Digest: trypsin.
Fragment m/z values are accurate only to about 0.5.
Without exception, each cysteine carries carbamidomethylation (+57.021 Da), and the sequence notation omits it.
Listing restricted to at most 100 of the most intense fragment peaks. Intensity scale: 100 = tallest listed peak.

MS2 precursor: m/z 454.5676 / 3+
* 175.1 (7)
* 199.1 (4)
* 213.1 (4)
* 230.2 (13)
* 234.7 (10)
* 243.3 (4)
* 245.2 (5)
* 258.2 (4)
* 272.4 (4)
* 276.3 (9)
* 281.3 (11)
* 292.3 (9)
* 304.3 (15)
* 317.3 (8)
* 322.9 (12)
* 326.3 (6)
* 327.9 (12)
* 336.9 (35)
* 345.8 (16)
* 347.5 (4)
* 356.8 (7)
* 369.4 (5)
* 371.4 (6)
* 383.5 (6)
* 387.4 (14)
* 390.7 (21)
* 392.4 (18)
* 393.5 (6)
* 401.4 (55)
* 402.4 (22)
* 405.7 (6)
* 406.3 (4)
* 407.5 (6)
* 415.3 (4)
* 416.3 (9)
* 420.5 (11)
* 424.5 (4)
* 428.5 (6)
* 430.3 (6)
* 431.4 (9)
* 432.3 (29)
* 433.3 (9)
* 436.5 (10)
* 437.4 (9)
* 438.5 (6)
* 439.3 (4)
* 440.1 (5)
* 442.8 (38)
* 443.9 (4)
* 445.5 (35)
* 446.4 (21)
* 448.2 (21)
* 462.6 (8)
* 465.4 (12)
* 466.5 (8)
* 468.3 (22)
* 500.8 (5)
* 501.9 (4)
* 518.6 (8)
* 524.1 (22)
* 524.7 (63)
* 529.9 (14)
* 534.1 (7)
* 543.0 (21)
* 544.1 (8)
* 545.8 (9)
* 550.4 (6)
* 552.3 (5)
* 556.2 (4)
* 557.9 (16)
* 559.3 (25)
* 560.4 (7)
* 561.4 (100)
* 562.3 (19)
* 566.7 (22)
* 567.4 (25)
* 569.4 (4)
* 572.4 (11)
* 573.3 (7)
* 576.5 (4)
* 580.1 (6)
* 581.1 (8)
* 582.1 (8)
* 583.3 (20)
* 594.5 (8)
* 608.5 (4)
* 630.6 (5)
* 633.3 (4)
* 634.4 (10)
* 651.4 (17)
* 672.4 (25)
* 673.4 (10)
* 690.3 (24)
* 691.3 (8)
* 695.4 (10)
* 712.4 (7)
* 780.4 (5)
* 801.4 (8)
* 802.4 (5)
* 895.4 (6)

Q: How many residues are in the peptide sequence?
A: 11 residues in total.

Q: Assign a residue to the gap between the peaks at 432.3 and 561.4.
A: A difference of 129.1 is observed; it matches glutamate (E), residue mass 129.0.

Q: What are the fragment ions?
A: y1 +R (175.1); y2 +E (304.3); y3 +Q (432.3); y4 +E (561.4); y4²⁺ (281.3); y5 +E (690.3); y5²⁺ (345.8); y9²⁺ (566.7); b2 +TK (230.2); b4 +LS (430.3); b5 +E (559.3); b6 +L (672.4); b6²⁺ (336.9); b7 +E (801.4); b7²⁺ (401.4); b9²⁺ +EQ (529.9); b2-NH3 (213.1); b7-H2O²⁺ (392.4); y3 isotope (433.3); b5 isotope (560.4); y4 isotope (562.3); b6 isotope (673.4); y5 isotope (691.3); b7 isotope (802.4)

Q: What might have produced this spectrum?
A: TKLSELEEQER (high)

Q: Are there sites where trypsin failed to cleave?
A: 1: after K2.

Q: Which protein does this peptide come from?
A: Hsp90 chaperone protein kinase-targeting subunit (A0A8W8JDB6), residues 86 to 96; number of other genes with the same peptide: 2.

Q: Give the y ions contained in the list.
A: y1, y2, y3, y4, y5 and y9.